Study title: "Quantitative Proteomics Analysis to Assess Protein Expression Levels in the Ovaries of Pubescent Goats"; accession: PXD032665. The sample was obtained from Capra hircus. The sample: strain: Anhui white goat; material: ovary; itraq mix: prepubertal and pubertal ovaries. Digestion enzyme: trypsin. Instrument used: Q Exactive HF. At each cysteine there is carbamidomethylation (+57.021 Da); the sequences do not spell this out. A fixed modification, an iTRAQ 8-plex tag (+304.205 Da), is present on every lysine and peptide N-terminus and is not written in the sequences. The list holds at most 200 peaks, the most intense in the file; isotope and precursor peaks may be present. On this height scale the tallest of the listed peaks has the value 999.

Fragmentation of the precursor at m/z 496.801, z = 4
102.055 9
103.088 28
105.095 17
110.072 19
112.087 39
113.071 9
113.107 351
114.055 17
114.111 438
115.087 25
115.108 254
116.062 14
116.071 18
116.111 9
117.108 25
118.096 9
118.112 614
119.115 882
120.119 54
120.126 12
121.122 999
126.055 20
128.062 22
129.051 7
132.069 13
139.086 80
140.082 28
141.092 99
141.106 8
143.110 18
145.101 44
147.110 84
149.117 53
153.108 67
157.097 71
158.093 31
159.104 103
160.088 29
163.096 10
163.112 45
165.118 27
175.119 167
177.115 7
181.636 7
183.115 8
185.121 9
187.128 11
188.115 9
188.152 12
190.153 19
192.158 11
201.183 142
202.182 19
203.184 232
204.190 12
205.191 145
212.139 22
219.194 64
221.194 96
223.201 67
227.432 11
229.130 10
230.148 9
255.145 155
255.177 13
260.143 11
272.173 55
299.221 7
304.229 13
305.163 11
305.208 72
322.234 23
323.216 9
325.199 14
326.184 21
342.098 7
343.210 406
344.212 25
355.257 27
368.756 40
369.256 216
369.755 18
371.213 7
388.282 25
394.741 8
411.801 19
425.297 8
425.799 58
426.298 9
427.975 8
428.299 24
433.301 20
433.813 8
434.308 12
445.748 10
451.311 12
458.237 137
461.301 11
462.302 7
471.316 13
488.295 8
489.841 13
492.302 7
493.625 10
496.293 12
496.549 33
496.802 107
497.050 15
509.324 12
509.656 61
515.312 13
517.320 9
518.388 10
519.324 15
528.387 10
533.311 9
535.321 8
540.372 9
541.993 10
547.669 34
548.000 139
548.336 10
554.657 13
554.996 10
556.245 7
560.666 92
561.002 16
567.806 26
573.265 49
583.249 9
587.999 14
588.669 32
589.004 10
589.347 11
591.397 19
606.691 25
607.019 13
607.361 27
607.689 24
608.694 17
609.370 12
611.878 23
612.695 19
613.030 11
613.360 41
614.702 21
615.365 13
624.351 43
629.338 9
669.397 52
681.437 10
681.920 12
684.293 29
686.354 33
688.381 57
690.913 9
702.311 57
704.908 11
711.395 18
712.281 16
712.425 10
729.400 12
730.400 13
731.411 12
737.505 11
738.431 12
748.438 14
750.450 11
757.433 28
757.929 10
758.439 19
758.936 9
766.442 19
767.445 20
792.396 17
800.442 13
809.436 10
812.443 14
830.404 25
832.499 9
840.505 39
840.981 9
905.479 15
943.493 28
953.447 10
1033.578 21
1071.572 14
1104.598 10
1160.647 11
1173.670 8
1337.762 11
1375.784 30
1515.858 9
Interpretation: KIKEDDAPR
Confidence: 99%
Molecular formula: C66[13C]21H150N23[15N]3O25
Monoisotopic mass: 1983.1881 Da
Matched intensity: 60%
Order taken from the database: none
Identified fragments:
reporter ion 121.122
reporter ion 119.115
reporter ion 118.112
reporter ion 114.111
y3+ 343.210
reporter ion 113.107
reporter ion 115.108
b1++ 369.256
y1+ 175.119
y2-NH3+ 255.145
b6+++ 548.000
y4+ 458.237
precursor++++ 496.802
b5+++ 509.656
b2++ 425.799
y6+ 702.311
y2+ 272.173
reporter ion 120.119
y5+ 573.265
y8++ 624.351
Imm-R-NH3 112.087
y1-NH3+ 158.093
y6-H2O+ 684.293
y7++ 567.806
reporter ion 117.108
y3+ iso1 344.212
b3+++ 428.299
y3-NH3+ 326.184
b1++ iso1 369.755
precursor++++ iso1 497.050
y3-H2O+ 325.199
b4+++ 471.316
b1+ 737.505
b6+++ iso1 548.336
reporter ion 116.111
b2++ iso1 426.298
Imm-E 102.055
y5-NH3+ 556.245
precursor-H2O++++ 492.302